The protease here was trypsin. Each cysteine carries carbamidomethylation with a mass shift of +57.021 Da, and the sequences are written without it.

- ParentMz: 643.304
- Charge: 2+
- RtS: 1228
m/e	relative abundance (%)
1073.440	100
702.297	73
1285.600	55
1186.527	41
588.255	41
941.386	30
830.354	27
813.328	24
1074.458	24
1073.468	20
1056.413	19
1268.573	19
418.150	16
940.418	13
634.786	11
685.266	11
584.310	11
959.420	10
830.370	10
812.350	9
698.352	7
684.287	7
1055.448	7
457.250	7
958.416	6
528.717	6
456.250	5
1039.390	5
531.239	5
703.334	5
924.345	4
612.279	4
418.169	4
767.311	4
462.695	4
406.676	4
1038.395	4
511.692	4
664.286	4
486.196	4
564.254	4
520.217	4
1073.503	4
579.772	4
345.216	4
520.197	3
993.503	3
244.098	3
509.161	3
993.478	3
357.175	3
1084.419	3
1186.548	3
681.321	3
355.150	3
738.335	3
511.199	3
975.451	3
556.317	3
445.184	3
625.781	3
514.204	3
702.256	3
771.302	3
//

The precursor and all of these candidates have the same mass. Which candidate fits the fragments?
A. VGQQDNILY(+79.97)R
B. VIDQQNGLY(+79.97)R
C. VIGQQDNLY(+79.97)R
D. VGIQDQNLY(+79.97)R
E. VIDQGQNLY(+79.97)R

VIDQQNGLY(+79.97)R, choice B. How many b and y ions does each candidate match? 3 for A, 11 for B, 4 for C, 3 for D and 7 for E.

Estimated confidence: 0.99
Annotation: 1073.440 is y8; 702.297 is y5; 1285.600 is precursor; 1186.527 is y9; 588.255 is y4; 941.386 is y7-NH3; 830.354 is y6; 813.328 is y6-NH3; 1056.413 is y8-NH3; 418.150 is y2; 634.786 is precursor-NH3²⁺; 685.266 is y5-NH3; 584.310 is b5; 698.352 is b6; 1055.448 is y8-H2O; 958.416 is y7; 528.717 is y8-NH3²⁺; 456.250 is b4; 531.239 is y3; 486.196 is int(DQQN); 357.175 is int(IDQ); 681.321 is b6-NH3; 738.335 is b7-NH3; 514.204 is y3-NH3